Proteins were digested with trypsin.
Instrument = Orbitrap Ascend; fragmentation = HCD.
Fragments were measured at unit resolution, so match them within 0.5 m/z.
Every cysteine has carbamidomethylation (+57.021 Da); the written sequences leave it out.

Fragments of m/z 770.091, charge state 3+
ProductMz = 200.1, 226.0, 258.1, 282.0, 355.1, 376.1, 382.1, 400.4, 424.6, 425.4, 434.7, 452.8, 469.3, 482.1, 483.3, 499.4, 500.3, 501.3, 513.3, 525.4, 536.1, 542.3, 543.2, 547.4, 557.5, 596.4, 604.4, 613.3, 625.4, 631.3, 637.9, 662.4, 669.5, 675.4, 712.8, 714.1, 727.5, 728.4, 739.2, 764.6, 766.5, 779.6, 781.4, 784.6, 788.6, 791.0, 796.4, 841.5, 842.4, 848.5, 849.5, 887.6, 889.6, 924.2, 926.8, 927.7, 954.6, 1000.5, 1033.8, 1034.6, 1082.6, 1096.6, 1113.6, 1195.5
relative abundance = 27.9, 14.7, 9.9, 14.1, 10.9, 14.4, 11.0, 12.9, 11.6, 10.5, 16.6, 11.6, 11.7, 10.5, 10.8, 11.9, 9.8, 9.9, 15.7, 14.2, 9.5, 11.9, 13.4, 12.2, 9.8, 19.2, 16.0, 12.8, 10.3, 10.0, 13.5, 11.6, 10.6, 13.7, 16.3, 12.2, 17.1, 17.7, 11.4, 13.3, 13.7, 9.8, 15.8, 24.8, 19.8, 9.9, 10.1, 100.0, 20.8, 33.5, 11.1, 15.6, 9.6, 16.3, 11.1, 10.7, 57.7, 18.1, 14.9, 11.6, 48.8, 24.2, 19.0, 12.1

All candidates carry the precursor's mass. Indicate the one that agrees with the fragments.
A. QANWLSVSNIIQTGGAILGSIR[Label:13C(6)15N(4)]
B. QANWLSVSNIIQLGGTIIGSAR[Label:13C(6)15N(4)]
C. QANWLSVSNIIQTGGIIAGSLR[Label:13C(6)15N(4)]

B, QANWLSVSNIIQLGGTIIGSAR[Label:13C(6)15N(4)]. Totals of matched b and y ions: 12 for A, 15 for B and 13 for C.

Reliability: 0.99
Interpreted peaks: 513.3 -> y5, 727.5 -> y7 +TI, 784.6 -> y8 +G, 841.5 -> y9 +G, 954.6 -> y10 +L, 1082.6 -> y11 +Q, 542.3 -> y11^2, 848.5 -> y17^2, 200.1 -> b2 +QA, 613.3 -> b5 +NWL, 1000.5 -> b9, 1113.6 -> b10 +I, 483.3 -> b4-17, 889.6 -> b17-18^2, 842.4 -> y9 13C